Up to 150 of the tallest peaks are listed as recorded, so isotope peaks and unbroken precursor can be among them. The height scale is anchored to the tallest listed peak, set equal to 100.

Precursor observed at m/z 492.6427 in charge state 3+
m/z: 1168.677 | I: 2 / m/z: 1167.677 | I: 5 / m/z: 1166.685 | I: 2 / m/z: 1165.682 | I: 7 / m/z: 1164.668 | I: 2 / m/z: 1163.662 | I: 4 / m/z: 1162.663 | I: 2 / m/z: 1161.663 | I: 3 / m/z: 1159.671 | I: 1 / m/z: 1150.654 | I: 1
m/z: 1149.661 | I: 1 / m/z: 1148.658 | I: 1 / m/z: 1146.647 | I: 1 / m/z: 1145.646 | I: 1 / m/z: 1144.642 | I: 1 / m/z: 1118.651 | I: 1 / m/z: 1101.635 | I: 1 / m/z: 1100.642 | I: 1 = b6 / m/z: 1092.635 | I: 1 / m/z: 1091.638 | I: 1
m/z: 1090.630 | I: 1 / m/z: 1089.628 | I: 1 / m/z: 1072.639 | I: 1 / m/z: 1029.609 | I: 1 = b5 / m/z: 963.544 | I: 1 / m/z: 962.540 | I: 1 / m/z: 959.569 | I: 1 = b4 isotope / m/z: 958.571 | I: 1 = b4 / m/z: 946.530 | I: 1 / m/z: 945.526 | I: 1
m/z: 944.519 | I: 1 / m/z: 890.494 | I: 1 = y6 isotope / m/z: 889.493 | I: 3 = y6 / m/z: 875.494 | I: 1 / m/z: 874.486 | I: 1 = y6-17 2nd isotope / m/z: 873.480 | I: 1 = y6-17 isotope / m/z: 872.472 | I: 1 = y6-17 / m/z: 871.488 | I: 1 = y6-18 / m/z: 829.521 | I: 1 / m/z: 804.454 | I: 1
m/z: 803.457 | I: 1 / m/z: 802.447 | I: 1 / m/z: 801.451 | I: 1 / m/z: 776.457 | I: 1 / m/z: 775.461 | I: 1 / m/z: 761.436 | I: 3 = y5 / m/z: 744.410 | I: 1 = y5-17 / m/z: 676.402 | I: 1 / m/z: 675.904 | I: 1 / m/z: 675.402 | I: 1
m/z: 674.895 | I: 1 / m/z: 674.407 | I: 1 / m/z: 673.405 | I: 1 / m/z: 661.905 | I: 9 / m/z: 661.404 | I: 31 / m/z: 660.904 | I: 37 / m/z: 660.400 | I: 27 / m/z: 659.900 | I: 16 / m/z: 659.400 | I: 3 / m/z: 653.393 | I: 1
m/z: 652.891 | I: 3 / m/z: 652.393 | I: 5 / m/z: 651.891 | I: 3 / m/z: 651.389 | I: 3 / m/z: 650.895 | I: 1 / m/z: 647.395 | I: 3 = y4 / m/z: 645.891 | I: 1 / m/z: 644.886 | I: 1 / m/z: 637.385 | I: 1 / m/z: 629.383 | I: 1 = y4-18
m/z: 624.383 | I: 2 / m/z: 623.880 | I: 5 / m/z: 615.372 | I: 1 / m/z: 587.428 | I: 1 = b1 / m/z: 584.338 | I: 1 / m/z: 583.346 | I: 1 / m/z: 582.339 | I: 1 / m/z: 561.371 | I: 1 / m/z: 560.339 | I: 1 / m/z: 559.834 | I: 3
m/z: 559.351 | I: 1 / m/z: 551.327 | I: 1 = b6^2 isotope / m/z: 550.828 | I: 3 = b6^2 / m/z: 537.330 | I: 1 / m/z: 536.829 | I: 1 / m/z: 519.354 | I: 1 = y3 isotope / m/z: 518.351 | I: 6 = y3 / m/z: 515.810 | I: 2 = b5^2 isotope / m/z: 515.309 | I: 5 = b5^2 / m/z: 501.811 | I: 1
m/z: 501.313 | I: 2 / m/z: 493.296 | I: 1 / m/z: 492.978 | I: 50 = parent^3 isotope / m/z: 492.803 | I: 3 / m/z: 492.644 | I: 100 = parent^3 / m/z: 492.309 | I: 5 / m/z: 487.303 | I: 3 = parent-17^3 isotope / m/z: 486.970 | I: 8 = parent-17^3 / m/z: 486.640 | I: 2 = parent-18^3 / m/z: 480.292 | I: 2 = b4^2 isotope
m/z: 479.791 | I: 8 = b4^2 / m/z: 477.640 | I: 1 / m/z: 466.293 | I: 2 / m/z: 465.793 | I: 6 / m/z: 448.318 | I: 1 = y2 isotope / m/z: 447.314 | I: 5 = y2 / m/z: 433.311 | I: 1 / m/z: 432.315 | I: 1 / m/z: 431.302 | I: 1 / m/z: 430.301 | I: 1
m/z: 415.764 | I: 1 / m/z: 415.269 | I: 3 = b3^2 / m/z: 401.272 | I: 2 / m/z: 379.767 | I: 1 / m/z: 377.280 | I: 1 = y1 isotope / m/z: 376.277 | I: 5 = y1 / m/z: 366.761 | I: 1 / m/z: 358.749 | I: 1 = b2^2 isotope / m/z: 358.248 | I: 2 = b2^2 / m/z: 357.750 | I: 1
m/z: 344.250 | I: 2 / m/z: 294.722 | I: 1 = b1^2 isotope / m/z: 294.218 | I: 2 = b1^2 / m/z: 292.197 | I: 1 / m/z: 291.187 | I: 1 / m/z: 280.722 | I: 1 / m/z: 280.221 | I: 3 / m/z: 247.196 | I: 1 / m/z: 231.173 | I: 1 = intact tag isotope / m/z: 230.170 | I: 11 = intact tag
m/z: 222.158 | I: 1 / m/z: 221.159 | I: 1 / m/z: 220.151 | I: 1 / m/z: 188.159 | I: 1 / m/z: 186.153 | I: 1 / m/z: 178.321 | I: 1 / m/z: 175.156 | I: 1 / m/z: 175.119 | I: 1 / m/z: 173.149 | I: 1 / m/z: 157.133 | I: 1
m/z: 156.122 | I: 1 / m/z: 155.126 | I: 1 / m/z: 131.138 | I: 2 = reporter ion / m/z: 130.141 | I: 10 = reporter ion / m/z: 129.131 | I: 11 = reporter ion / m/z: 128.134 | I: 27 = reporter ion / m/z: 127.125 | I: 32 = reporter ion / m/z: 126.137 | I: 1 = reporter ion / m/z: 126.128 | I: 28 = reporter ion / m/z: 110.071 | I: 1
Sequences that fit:
#1 [TMT6plex]-K[TMT6plex]QNEAAK[TMT6plex] - 0.99
Formula: C56[13C]12H117N14[15N]3O18
Monoisotopic mass: 1474.9076 Da
Cleavages seen: 6 of 6
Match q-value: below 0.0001
Species: Homo sapiens
Stretches of unproven order: none

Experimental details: Taxonomy: Homo sapiens. The sample: material: cultured cells. The digesting enzyme was trypsin. Mass spectrometer Orbitrap Fusion Lumos, fragmentation HCD.